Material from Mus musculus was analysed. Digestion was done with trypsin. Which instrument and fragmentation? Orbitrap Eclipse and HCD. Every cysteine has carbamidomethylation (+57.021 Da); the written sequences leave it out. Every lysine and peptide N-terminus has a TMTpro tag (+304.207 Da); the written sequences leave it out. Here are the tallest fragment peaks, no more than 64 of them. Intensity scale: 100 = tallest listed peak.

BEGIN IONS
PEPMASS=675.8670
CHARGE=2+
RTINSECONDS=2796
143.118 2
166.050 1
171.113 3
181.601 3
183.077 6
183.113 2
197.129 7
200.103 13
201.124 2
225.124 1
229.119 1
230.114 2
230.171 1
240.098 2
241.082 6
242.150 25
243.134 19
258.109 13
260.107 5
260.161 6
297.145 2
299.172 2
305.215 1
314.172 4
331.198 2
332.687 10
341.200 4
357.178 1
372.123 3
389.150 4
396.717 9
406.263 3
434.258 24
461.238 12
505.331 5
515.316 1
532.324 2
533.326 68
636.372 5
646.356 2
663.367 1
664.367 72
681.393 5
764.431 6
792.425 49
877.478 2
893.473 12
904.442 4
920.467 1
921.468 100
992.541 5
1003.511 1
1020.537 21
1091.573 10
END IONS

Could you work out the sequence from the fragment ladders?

For precursor m/z 675.8670 and charge 2+: neutral mass 1349.719 Da.

Series: b; read from: N-terminus; start: a proton (1.007):
b1 434.258: +433.251 = E with the terminal +304.21
b2 533.326: +99.068 = V
b3 664.367: +131.041 = M
b4 792.425: +128.058 = Q
b5 921.468: +129.043 = E
b6 1020.537: +99.069 = V
b7 1091.573: +71.036 = A
Last b ion to MH+ minus water: 241.14 = perhaps L/I + Q (order unknown)

These steps get as far as EVMQEVA<241.14>, leaving the gaps open.

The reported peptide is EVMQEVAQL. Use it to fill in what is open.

QL accounts for the 241.14 gap (calc. 241.143).
Whole peptide: calculated 1349.719 Da, measured 1349.719.

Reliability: near certain
Fragment annotation: 143.118 internal-VA-CO, 171.113 internal-VA, 200.103 internal-AQ, 201.124 internal-EV-CO, 229.119 internal-EV, 230.114 internal-QE-CO, 240.098 internal-QE-H2O, 242.150 y2-H2O, 243.134 y2-NH3, 258.109 internal-QE, 260.107 internal-MQ, 260.161 y2, 299.172 internal-VAQ, 305.215 whole tag, 314.172 y3-NH3, 331.198 y3, 357.178 internal-QEV, 389.150 internal-MQE, 406.263 a1, 434.258 b1, 505.331 a2, 515.316 b2-H2O, 533.326 b2, 636.372 a3, 646.356 b3-H2O, 664.367 b3, 764.431 a4, 792.425 b4, 893.473 a5, 904.442 b5-NH3, 921.468 b5, 992.541 a6, 1003.511 b6-NH3, 1020.537 b6, 1091.573 b7